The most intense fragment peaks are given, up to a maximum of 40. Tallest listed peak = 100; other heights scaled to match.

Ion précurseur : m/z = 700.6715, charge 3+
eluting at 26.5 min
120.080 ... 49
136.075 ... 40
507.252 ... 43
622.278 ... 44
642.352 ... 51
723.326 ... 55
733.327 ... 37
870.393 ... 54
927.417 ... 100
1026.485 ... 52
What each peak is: 507.252 (y5), 622.278 (y6 +D), 723.326 (y7 +T), 870.393 (y8 +F), 927.417 (y9 +G), 1026.485 (y10 +V), 733.327 (b6), 120.080 (imm. F)
Best match: QFNQNTIEVVGFTDSTGSR
P(correct): 0.90
Runners-up: none close
PTMs: none | Chemical formula: C89H138N26O33 | Mass error: +0.3 ppm | Intensity explained: 83% | Bonds covered: 7 of 18

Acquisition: Experimental condition: material: biological traces on historical clothing; extract: SDS-PAGE single band, trypsin digest. The enzyme used for digestion was trypsin. Which instrument? Orbitrap Astral.